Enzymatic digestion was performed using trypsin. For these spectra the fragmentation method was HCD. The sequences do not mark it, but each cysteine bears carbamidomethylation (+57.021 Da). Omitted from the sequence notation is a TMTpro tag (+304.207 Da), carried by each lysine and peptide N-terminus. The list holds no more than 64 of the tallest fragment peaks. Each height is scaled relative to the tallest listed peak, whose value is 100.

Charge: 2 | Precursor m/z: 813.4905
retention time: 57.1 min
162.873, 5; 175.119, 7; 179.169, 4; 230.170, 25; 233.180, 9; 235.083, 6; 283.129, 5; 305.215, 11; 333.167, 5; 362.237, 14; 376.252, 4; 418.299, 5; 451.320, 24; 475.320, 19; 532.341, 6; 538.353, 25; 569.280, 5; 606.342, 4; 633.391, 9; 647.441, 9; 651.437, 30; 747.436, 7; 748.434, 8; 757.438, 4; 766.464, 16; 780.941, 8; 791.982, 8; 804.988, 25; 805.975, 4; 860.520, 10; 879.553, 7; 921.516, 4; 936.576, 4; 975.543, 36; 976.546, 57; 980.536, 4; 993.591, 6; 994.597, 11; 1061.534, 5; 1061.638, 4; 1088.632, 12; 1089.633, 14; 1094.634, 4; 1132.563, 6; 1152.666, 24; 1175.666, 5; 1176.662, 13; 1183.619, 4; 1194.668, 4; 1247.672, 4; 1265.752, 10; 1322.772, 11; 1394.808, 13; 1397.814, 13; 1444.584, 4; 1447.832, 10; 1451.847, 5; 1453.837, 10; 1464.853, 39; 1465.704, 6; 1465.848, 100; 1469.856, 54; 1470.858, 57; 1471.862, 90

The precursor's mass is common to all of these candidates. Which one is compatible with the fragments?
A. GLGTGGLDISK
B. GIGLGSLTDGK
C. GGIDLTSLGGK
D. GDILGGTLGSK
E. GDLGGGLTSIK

Selected: A, GLGTGGLDISK.

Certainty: confident, 99%
Assignments:
b8 975.543
y3 651.437
y2 538.353
p-NH3++ 804.988
y1 451.320
b2 475.320
y4 766.464
b9 isotope 1089.633
b1 362.237
b9 1088.632
tag ion 305.215
b7 860.520
b4 633.391
b6 747.436
y5 879.553
b3 532.341
y7 993.591
b10 1175.666
y6 936.576
y8 1094.634